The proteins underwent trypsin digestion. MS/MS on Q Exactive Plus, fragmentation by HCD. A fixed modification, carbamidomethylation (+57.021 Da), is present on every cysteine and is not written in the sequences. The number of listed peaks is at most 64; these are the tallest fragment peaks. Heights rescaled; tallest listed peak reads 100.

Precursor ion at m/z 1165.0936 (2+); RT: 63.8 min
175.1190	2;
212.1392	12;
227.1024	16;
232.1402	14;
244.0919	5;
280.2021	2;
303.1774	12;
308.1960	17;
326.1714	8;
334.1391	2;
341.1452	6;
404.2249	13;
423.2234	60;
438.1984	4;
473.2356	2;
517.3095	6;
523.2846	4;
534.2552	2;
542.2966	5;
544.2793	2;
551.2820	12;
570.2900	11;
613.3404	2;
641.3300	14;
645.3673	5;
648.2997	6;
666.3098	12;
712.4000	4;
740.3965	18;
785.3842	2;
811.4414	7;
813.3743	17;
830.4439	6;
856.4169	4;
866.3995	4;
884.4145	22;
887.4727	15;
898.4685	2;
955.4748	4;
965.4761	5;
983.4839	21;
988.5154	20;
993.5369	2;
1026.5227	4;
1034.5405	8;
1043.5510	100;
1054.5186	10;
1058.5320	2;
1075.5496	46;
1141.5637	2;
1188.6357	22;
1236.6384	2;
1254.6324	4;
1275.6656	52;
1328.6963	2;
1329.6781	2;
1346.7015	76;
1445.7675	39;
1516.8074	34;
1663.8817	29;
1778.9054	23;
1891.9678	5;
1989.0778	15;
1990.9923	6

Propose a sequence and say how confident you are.
GGEPPLDFAVASLSTGGQQLTAGR - 99%

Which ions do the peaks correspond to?
175.12 y1, 227.10 internal EP, 232.14 y2, 244.09 b3, 303.18 y3, 308.20 internal PPL, 326.17 internal PLD, 334.14 internal DFA, 341.15 b4, 404.22 y4, 423.22 internal PPLD, 438.20 b5, 473.24 internal PLDF, 517.31 y5, 523.28 a6, 544.28 internal PLDFA, 551.28 b6, 570.29 internal PPLDF, 641.33 internal PPLDFA, 645.37 y6, 648.30 b7-H2O, 666.31 b7, 785.38 a8, 813.37 b8, 830.44 y8, 856.42 a9, 866.40 b9-H2O, 884.41 b9, 887.47 y9, 965.48 b10-H2O, 983.48 b10, 988.52 y10, 1026.52 a11, 1034.54 y21-H2O++, 1043.55 y21++, 1054.52 b11, 1058.53 y11-NH3, 1075.55 y11, 1188.64 y12, 1254.63 b13, 1275.67 y13, 1328.70 y14-H2O, 1329.68 y14-NH3, 1346.70 y14, 1445.77 y15, 1516.81 y16, 1663.88 y17, 1778.91 y18

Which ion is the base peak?
m/z 1043.5510 corresponds to y21++, i.e. the last 21 residues (PPLDFAVASLSTGGQQLTAGR), charge 2+.

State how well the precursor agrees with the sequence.
Theory gives m/z 1165.0928; the error is then +0.7 ppm.